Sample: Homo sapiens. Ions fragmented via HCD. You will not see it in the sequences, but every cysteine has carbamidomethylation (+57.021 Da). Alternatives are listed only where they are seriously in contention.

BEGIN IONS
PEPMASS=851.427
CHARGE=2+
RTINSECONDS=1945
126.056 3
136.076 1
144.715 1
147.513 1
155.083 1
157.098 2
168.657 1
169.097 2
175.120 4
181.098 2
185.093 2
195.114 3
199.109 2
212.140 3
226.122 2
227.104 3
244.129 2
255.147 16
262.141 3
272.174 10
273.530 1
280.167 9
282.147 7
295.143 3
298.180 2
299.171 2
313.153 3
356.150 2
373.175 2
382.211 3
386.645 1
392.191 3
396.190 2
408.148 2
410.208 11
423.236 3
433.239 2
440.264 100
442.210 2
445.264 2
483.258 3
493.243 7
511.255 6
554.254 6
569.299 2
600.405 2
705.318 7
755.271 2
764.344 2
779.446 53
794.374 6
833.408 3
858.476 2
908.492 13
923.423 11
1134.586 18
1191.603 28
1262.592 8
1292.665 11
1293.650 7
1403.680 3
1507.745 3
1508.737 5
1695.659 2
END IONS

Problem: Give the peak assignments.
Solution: {"y1 +R": 175.12, "y2 +P": 272.17, "y4 +PA": 440.26, "y7 +PLE": 779.45, "y8 +E": 908.49, "y10 +PE": 1134.59, "y11 +G": 1191.60, "y12 +T": 1292.67, "y14 +SQ": 1507.75, "b2 +PP": 195.11, "b3 +S": 282.15, "b4 +Q": 410.21, "b5 +T": 511.26, "b8 +GPE": 794.37, "b9 +E": 923.42, "b12 +PLE": 1262.59, "y2-NH3": 255.15, "y4-NH3": 423.24, "y13-NH3": 1403.68, "b4-H2O": 392.19, "b5-H2O": 493.24, "a4": 382.21, "a5": 483.26, "GP internal": 155.08, "PS-CO internal": 157.10, "PA internal": 169.10, "PS internal": 185.09, "PE-CO internal": 199.11, "PE internal": 227.10, "PSQ-H2O internal": 295.14, "PSQ internal": 313.15, "PEE internal": 356.15, "y14 isotope": 1508.74}

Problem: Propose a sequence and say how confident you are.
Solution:
1. PPSQTGPEEPLEPAPR | 99%

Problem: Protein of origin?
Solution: Amyloid-beta A4 precursor protein-binding family A member 3 (APBA3, O96018), residues 122 to 137.